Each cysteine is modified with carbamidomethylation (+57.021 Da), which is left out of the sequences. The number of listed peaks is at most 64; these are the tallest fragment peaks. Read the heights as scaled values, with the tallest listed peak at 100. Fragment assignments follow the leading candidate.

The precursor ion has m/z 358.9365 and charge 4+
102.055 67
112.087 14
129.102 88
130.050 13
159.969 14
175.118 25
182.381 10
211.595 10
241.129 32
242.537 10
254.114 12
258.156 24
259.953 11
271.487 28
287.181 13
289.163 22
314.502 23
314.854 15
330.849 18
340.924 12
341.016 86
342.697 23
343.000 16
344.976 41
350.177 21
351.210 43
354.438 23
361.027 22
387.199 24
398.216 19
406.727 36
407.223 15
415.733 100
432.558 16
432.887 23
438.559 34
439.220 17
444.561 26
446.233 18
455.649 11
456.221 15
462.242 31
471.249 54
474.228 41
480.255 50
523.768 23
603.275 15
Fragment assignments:
ion	m/z
y1	175.12
y2	289.16
y4^2	287.18
y5^2	351.21
y6^2	415.73
y7^2	480.26
y8^2	523.77
y10^3	444.56
b2	258.16
b3	387.20
b4	474.23
b5	603.28
y5-17^2	342.70
y6-18^2	406.73
y6-17^2	407.22
y7-18^2	471.25
b2-17	241.13
b4-18	456.22
a4	446.23
p-18^4	354.44
imm(E)	102.06
imm(R-17)	112.09
Candidate: TRESEEQKRNR, probability 0.99
Modifications: none
Elemental formula: C55H97N23O22
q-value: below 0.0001
Precursor neutral mass: 1431.717 Da

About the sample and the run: Organisms in this study: Homo sapiens and Mus musculus. The protein sample was treated with trypsin for digestion. Acquisition instrument: Q Exactive.